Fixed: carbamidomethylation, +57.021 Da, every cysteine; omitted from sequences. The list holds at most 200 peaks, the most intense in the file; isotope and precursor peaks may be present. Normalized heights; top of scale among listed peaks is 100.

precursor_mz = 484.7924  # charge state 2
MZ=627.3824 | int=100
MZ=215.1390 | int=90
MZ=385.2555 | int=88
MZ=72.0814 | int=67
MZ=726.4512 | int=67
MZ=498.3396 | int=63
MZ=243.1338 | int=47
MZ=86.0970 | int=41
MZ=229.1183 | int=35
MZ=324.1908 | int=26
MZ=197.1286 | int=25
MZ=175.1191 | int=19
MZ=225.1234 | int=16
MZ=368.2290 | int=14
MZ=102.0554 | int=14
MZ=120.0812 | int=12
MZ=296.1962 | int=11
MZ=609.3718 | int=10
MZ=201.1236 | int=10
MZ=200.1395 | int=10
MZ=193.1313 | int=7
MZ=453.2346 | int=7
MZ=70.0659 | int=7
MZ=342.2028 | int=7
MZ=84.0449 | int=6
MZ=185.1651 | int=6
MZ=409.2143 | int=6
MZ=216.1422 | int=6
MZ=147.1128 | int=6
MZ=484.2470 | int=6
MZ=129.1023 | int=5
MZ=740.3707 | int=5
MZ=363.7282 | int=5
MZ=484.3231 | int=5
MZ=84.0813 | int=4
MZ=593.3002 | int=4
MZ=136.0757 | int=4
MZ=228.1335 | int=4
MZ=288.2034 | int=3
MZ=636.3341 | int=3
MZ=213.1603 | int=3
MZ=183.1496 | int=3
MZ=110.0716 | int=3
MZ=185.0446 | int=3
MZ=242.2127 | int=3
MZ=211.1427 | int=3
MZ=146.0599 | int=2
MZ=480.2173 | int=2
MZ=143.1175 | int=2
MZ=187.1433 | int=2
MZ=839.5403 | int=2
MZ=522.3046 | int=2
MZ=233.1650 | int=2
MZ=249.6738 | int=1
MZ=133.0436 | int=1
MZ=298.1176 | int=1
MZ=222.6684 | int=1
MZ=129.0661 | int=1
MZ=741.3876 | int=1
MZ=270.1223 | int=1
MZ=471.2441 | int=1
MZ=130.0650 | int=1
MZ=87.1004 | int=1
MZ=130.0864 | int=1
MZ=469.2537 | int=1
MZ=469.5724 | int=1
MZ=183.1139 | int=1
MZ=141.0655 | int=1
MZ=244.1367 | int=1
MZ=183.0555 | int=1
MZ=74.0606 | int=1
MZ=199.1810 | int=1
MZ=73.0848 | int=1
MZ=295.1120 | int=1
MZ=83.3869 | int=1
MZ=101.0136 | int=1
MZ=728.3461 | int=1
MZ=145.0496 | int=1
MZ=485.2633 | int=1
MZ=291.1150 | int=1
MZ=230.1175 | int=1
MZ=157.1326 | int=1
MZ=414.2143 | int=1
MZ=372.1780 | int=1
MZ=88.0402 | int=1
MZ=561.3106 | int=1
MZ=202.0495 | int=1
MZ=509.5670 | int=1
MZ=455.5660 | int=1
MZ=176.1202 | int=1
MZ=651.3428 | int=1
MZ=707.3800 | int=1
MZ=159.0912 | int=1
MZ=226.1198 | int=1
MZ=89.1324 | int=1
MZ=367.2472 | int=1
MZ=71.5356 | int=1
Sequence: ELVELPLR
Confidence: 0.99
PTMs: none
Formula: C44H77N11O13
Calculated mass: 967.5702 Da
Precursor error: +0.0 ppm
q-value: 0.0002
Order taken from the database: none
Identified fragments:
- 70.0659: imm(P)
- 72.0814: imm(V)
- 73.0848: imm(V) 13C
- 84.0449: imm(E-H2O)
- 86.0970: imm(L/I)
- 87.1004: imm(L/I) 13C
- 102.0554: a1
- 175.1191: y1
- 176.1202: y1 13C
- 183.1496: internal LP-CO
- 185.1651: internal LV-CO
- 201.1236: internal VE-CO
- 211.1427: internal LP
- 213.1603: internal LV
- 215.1390: a2
- 216.1422: a2 13C
- 225.1234: b2-H2O
- 229.1183: internal VE
- 243.1338: b2
- 244.1367: b2 13C
- 249.6738: y4(2+)
- 288.2034: y2
- 324.1908: b3-H2O
- 342.2028: b3
- 363.7282: y6(2+)
- 367.2472: y3-H2O
- 368.2290: y3-NH3
- 385.2555: y3
- 453.2346: b4-H2O
- 471.2441: b4
- 498.3396: y4
- 609.3718: y5-H2O
- 627.3824: y5
- 726.4512: y6
- 839.5403: y7

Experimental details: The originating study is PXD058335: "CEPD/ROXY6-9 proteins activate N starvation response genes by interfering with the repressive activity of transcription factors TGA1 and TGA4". Taxon: Arabidopsis thaliana. Recorded for this sample: strain: Col-0; material: root; treatment: biotin 150 µM, 1 h; extract: streptavidin pull-down of biotinylated proteins. The enzyme used for digestion was trypsin. Instrument used: Q Exactive HF. Note that fragments of known charge are reported as if singly charged.